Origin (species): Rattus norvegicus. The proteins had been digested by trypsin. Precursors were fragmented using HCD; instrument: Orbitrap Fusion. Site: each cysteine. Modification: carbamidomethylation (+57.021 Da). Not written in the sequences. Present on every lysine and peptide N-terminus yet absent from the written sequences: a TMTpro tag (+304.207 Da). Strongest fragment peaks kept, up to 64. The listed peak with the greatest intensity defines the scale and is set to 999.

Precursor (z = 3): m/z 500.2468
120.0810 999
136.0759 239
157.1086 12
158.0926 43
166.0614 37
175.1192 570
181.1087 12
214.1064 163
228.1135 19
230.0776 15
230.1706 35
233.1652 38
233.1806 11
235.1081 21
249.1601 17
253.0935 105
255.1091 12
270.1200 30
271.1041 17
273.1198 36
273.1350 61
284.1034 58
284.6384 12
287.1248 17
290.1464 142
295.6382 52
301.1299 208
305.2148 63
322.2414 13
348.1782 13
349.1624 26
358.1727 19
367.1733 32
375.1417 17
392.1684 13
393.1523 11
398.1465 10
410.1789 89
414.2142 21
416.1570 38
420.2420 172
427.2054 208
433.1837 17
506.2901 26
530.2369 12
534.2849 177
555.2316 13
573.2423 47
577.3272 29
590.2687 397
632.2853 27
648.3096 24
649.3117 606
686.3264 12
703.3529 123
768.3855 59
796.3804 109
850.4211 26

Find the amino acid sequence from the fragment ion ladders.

Precursor (3+) at m/z 500.2468: neutral mass 1497.719 Da.

y series read C-terminus first; origin at water plus a proton (19.018):
y1 175.1192: +156.1014 = R
y2 290.1464: +115.0272 = D
y3 427.2054: +137.0590 = H
y4 590.2687: +163.0633 = Y
y5 703.3529: +113.0842 = L/I
y6 850.4211: +147.0682 = F
From the end of the y ladder to the whole peptide (MH+): 648.30 = an unassigned stretch

b series, N-terminal residue first, counted from a proton (1.007):
b1 420.2420: +419.2347 = D with the terminal +304.21
b2 534.2849: +114.0429 = N
b3 649.3117: +115.0268 = D
b4 796.3804: +147.0687 = F

The peptide comes out as DNDFIYHDR, calculated mass 1497.717 Da. Note that the steps do not separate L from I.

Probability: 99%
Fragment matches: 120.0810 = imm F | 649.3117 = b3 | 175.1192 = y1 | 590.2687 = y4 | 136.0759 = imm Y | 301.1299 = internal YH | 427.2054 = y3 | 534.2849 = b2 | 420.2420 = b1 | 214.1064 = y3++ | 290.1464 = y2 | 703.3529 = y5 | 796.3804 = b4 | 253.0935 = internal HD | 410.1789 = y3-NH3 | 305.2148 = whole tag | 273.1350 = internal YH-CO | 768.3855 = a4 | 295.6382 = y4++ | 573.2423 = y4-NH3 | 158.0926 = y1-NH3 | 416.1570 = internal YHD | 273.1198 = y2-NH3 | 632.2853 = b3-NH3 | 506.2901 = a2 | 850.4211 = y6 | 414.2142 = internal IYH | 287.1248 = y4-NH3++ | 230.0776 = internal ND | 157.1086 = y1-H2O | 686.3264 = y5-NH3